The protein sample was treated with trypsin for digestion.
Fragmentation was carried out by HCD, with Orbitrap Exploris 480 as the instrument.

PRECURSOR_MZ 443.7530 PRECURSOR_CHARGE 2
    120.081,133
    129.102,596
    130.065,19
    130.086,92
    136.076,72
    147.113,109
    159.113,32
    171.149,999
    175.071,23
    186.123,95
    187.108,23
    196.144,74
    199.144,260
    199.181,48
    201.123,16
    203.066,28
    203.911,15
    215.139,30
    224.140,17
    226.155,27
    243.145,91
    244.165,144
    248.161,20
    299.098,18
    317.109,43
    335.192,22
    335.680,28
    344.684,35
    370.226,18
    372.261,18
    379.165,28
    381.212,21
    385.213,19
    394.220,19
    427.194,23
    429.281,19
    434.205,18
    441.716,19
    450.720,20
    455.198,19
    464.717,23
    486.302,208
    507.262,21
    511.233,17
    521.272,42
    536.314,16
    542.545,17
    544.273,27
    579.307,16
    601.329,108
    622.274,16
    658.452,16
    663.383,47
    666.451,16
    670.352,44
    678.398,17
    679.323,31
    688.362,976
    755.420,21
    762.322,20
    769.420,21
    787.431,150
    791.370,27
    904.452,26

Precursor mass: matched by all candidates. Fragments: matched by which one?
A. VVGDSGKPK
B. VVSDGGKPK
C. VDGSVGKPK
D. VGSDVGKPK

It's B: VVSDGGKPK.

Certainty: 99%
Fragment matches: 147.113 (y1+ +K), 244.165 (y2+ +P), 372.261 (y3+ +K), 429.281 (y4+ +G), 486.302 (y5+ +G), 601.329 (y6+ +D), 688.362 (y7+ +S), 344.684 (y7++), 787.431 (y8+ +V), 394.220 (y8++), 199.144 (b2+ +VV), 129.102 (y1-H2O+), 130.086 (y1-NH3+), 226.155 (y2-H2O+), 670.352 (y7-H2O+), 335.680 (y7-H2O++), 769.420 (y8-H2O+), 385.213 (y8-H2O++), 171.149 (a2+), 159.113 (VS-CO internal), 175.071 (SD-CO internal), 186.123 (GK internal), 187.108 (VS internal), 203.066 (SD internal), 243.145 (GGK internal), 317.109 (SDGG internal)